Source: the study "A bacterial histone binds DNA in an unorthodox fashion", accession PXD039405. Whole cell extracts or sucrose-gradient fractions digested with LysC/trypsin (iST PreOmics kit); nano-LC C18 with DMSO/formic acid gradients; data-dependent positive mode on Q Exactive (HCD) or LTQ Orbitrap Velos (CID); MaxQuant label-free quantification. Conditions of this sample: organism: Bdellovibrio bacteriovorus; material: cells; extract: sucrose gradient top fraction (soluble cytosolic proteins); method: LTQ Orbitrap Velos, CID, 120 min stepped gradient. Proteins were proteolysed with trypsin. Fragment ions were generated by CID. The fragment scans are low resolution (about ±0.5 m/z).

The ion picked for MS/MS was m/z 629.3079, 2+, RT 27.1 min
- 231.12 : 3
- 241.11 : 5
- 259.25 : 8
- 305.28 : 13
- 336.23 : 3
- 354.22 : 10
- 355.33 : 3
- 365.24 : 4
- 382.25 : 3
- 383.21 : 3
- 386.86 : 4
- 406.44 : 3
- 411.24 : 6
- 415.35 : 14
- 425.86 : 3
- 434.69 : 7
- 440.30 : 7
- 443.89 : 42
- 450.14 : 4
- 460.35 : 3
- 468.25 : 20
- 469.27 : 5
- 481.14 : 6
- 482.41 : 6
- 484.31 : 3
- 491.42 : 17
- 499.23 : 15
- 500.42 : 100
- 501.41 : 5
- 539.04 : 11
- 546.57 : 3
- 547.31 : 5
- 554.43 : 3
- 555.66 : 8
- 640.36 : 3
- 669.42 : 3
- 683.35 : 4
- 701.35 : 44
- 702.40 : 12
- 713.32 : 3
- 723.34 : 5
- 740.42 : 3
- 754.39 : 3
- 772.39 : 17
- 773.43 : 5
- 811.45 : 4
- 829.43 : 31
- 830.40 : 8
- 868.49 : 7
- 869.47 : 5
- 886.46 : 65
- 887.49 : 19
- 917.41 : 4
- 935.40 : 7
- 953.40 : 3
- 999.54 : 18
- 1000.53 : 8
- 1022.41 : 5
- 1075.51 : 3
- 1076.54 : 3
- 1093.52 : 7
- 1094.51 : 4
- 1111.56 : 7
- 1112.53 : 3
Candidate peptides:
1. EELGGATTH(cam)SAK [90%]
Modified residues: carbamidomethylation on H9
Mass error: +1.2 ppm
Matched intensity: 80%
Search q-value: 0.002
Taxon: Bdellovibrio bacteriovorus
Observed mass: 1256.601 Da
Identified fragments:
m/z 231.12: a2
m/z 241.11: b2-H2O
m/z 259.25: b2
m/z 305.28: y3
m/z 354.22: b3-H2O
m/z 355.33: b3-H2O iso1
m/z 411.24: b4-H2O
m/z 415.35: y8++
m/z 443.89: y9++
m/z 468.25: b5-H2O
m/z 469.27: b5-H2O iso1
m/z 491.42: y10-H2O++
m/z 499.23: y4
m/z 500.42: y10++
m/z 640.36: b7-H2O
m/z 683.35: y6-H2O
m/z 701.35: y6
m/z 702.40: y6 iso1
m/z 754.39: y7-H2O
m/z 772.39: y7
m/z 773.43: y7 iso1
m/z 811.45: y8-H2O
m/z 829.43: y8
m/z 830.40: y8 iso1
m/z 868.49: y9-H2O
m/z 886.46: y9
m/z 887.49: y9 iso1
m/z 935.40: b9-H2O
m/z 953.40: b9
m/z 999.54: y10
m/z 1000.53: y10 iso1
m/z 1022.41: b10-H2O
m/z 1093.52: b11-H2O
m/z 1094.51: b11-H2O iso1